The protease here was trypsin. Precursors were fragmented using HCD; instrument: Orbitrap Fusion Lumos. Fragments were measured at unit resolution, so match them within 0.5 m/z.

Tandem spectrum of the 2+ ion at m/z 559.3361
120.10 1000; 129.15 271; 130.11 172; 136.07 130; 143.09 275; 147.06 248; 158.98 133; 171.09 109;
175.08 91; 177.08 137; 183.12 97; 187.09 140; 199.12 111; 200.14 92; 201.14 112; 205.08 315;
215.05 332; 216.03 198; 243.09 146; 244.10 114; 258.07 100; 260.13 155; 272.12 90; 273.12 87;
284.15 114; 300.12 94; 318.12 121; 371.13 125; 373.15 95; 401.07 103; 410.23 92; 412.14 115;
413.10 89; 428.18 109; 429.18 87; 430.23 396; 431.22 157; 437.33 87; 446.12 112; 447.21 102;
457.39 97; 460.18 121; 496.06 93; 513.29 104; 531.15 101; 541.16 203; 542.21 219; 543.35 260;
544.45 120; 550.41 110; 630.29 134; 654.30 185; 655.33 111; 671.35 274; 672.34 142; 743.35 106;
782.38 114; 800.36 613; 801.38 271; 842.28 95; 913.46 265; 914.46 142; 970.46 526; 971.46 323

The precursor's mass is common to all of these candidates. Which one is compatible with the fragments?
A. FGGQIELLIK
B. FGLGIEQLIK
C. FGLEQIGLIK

Which one? C, FGLEQIGLIK. Series b and y, matched ions: 9 for A, 13 for B and 15 for C.

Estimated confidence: 99%
Annotation: y7 at 800.36, y9 at 970.46, y4 at 430.23, b2 at 205.08, y6 at 671.35, y7 iso1 at 801.38, y8 at 913.46, y5 at 543.35, y1 at 147.06, y6-NH3 at 654.30, y4 iso1 at 431.22, y2 at 260.13, y2-NH3 at 243.09, y8 iso1 at 914.46, y6 iso1 at 672.34, b2-H2O at 187.09, a2 at 177.08, b3 at 318.12, y5 iso1 at 544.45, y7-H2O at 782.38, parent-H2O^2+ at 550.41, y8^2+ at 457.39, y3 at 373.15, b3-H2O at 300.12, y5^2+ at 272.12